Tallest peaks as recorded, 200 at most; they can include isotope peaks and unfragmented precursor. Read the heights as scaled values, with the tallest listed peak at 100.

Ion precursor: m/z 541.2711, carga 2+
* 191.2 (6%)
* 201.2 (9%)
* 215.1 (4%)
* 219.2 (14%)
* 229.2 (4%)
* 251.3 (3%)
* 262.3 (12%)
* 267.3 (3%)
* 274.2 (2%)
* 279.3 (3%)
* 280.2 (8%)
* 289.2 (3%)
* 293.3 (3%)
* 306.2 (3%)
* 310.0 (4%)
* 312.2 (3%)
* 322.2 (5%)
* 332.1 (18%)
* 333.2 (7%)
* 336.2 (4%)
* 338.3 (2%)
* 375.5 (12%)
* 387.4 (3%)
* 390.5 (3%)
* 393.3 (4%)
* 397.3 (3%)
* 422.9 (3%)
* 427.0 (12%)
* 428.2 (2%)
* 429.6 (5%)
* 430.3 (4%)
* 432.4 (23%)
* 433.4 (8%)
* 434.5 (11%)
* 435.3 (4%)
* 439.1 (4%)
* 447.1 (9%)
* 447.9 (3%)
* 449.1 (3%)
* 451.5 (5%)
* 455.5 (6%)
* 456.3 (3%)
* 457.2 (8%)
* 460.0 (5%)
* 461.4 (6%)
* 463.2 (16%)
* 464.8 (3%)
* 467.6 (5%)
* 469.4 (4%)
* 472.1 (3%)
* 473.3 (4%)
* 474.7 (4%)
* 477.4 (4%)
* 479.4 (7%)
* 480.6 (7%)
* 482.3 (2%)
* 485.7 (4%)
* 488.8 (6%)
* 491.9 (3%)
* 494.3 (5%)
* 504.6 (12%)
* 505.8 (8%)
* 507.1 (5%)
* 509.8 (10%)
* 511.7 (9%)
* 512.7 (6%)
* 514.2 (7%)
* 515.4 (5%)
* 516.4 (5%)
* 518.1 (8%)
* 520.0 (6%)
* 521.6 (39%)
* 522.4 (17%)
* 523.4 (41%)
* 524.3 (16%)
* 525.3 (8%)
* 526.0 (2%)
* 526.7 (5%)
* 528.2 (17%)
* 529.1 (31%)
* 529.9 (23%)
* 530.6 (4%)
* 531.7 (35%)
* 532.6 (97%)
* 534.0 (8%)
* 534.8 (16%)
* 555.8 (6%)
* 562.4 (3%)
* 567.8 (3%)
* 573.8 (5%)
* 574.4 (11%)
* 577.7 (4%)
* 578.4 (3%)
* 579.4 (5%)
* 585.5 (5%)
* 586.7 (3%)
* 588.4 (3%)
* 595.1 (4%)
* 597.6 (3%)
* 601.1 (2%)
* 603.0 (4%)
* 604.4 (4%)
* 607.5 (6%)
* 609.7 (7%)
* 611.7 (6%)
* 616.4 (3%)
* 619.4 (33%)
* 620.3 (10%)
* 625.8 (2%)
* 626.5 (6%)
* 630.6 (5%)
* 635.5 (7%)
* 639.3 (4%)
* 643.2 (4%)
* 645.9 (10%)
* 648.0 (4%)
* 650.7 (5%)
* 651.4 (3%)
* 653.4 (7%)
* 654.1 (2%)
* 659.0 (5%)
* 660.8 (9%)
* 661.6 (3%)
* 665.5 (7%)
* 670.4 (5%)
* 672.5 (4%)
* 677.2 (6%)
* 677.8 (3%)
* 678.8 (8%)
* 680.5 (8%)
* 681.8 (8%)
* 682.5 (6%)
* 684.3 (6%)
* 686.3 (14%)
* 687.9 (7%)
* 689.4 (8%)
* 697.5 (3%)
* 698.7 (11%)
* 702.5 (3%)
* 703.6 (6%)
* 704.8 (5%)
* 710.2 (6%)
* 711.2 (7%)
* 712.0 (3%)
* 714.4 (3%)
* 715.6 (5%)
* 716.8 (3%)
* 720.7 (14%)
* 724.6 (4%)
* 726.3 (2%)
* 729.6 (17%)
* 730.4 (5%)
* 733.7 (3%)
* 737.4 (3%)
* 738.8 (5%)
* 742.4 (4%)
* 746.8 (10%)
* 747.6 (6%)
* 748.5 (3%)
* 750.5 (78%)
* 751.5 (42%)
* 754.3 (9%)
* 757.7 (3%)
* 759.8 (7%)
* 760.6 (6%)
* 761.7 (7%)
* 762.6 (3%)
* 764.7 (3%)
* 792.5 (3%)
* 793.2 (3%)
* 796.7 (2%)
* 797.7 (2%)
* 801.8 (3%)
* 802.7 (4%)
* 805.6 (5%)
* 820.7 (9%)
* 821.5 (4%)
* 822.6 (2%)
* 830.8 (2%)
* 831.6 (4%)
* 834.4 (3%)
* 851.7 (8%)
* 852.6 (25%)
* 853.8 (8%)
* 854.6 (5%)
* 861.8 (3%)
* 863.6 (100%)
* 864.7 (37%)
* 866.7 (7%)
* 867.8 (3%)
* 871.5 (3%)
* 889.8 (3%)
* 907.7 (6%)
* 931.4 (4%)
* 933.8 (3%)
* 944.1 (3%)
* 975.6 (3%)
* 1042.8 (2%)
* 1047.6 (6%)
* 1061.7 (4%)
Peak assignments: 201.2: b2-18, 219.2: b2, 262.3: y2, 332.1: b3, 375.5: y3, 432.4: y7(2+), 463.2: b4, 504.6: y4, 532.6: prec-18(2+), 619.4: y5, 620.3: y5 13C, 689.4: b6-18, 750.5: y6, 751.5: y6 13C, 820.7: b7, 821.5: b7 13C, 863.6: y7, 864.7: y7 13C
Best hit: AFIMDELSR - 99%
Molecular formula: C47H76N12O15S | Theoretical neutral mass: 1080.5274 Da | Precursor mass error: +0.2 ppm | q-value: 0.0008 | Measured neutral mass: 1080.528 Da | Residues whose order the peaks leave open: A1-F2, S8-R9

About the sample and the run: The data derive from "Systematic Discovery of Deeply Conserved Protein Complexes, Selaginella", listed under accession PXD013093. Species sampled: Selaginella moellendorffii. Recorded for this sample: run type: fraction series; material: green tissue; extract: native protein extract, size exclusion chromatography; fraction: SEC fraction 30. Proteins were proteolysed with trypsin. MS/MS acquired on Orbitrap Fusion Lumos. Expect fragment mass errors of up to 0.5 m/z.